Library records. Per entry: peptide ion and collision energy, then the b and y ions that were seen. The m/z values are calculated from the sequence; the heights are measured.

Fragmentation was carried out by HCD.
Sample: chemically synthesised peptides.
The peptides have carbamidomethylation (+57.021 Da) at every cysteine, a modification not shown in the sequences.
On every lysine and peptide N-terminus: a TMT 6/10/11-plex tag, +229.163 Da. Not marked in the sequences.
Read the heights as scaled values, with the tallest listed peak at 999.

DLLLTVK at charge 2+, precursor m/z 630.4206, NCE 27
• 571.37: 999 <b3>
• 576.39: 989 <y3>
• 689.48: 959 <y4>
• 684.45: 829 <b4>
• 376.28: 769 <y1>
• 458.28: 699 <b2>
• 345.20: 669 <b1>
• 802.56: 430 <y5>
• 475.34: 410 <y2>
• 785.50: 280 <b5>
• 915.64: 280 <y6>
• 884.57: 190 <b6>

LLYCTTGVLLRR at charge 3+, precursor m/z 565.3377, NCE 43
• 456.34: 999 <b2>
• 175.12: 929 <y1>
• 343.25: 789 <b1>
• 619.40: 509 <b3>
• 557.39: 180 <y4>
• 779.43: 130 <b4>
• 713.48: 120 <y6>
• 444.30: 90 <y3>
• 357.24: 70 <y6++>
• 407.77: 70 <y7++>
• 619.84: 70 <y10++>
• 676.38: 70 <y11++>
• 331.22: 60 <y2>
• 760.45: 60 <b11++>
• 328.73: 50 <y5++>
• 1038.55: 50 <b7>
• 458.29: 40 <y8++>
• 538.31: 40 <y9++>
• 814.53: 40 <y7>
• 880.48: 40 <b5>
• 279.20: 30 <y4++>
• 915.57: 30 <y8>
• 1075.60: 30 <y9>

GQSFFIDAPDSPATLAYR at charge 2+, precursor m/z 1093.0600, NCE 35
• 878.47: 999 <y8>
• 1024.53: 799 <b7>
• 1161.59: 766 <y11>
• 796.42: 383 <b5>
• 649.35: 350 <b4>
• 1095.57: 316 <b8>
• 1090.55: 266 <y10>
• 502.28: 250 <b3>
• 415.25: 233 <b2>
• 909.50: 233 <b6>
• 175.12: 200 <y1>
• 1276.62: 183 <y12>
• 1307.65: 183 <b10>
• 287.19: 150 <b1>
• 791.44: 133 <y7>
• 1389.70: 100 <y13>
• 1536.77: 83 <y14>
• 409.22: 67 <y3>
• 1394.68: 67 <b11>
• 1770.87: 67 <y16>
• 522.30: 50 <y4>
• 623.35: 50 <y5>
• 993.50: 50 <y9>
• 1683.84: 50 <y15>
• 338.18: 33 <y2>

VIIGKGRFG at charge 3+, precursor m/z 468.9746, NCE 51
• 329.24: 999 <b1>
• 442.32: 619 <b2>
• 555.41: 130 <b3>
• 223.11: 120 <y2>
• 436.23: 110 <y4>
• 612.43: 90 <b4>
• 850.51: 60 <y6>
• 379.21: 50 <y3>
• 963.59: 40 <y7>
• 485.35: 30 <b5++>
• 425.76: 20 <y6++>
• 482.30: 20 <y7++>